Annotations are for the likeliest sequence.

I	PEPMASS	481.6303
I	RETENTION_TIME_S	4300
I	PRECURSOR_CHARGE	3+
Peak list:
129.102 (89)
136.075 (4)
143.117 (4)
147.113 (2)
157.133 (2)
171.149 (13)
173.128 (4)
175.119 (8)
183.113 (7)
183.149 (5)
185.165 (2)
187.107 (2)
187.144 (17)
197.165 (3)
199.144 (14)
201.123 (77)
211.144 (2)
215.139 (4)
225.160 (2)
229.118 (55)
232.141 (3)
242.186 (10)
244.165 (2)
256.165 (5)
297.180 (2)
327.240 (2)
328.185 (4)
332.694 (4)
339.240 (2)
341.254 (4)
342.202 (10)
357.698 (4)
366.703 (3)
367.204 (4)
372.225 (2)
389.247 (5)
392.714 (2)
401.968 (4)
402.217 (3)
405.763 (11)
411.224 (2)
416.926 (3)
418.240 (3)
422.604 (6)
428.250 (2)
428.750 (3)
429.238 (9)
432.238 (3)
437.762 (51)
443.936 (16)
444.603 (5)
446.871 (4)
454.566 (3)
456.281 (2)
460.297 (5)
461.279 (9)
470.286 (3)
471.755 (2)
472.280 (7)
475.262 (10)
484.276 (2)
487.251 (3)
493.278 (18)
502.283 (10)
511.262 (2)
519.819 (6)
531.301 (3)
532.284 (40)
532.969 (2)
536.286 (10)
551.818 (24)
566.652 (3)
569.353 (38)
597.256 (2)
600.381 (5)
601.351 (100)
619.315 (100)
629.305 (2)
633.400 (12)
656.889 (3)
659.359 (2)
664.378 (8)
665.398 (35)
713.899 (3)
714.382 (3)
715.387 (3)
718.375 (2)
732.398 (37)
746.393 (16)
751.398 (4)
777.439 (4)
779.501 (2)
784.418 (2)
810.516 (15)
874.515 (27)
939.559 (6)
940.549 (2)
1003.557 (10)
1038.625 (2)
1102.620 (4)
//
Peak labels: y10(2+) at 601.351 | y7(2+) at 437.762 | y10-CH4SO(2+) at 569.353 | y11(2+) at 665.398 | y7 at 874.515 | y9(2+) at 551.818 | y8-H2O(2+) at 493.278 | y11(3+) at 443.936 | y7-CH4SO at 810.516 | y11-CH4SO(2+) at 633.400 | y7-CH4SO(2+) at 405.763 | y8 at 1003.557 | b2 at 242.186 | y4 at 536.286 | y8(2+) at 502.283 | y5 at 664.378 | y1 at 175.119 | y8-CH4SO at 939.559 | y9-CH4SO(2+) at 519.819 | precursor-CH4SO(3+) at 460.297 | y5-CH4SO at 600.381 | y3 at 389.247 | b3 at 341.254 | internal-VVE at 328.185 | y5(2+) at 332.694 | y9 at 1102.620 | y8-CH4SO(2+) at 470.286 | y11-NH3(2+) at 656.889 | y9-CH4SO at 1038.625 | internal-PLK at 339.240 | internal-KVVE at 456.281 | b7 at 779.501 | b2-NH3 at 225.160 | y3-NH3 at 372.225 | internal-KVV at 327.240
Shortlist:
  IKVVEPLKM[+15.9949]LTR (prob. 99%)
Mods: oxidation on M9
Molecular formula: C65H119N17O17S
Calculated mass: 1441.8691 Da
Matched intensity: 42%
Protein match: Tryptophanase (ABID13_005285, A0A3E2VBV3)
Residues whose order the peaks leave open: P6-L7, L10-T11

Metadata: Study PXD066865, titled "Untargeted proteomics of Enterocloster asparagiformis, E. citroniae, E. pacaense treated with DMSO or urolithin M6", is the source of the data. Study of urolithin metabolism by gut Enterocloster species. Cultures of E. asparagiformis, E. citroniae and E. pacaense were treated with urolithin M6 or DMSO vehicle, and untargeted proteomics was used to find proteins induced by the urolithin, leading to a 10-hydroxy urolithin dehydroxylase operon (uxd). Recorded for this sample: material: cell lysate; treatment: vehicle (DMSO); time: 4 h. The proteins underwent trypsin digestion. The instrument in this experiment was Orbitrap Fusion.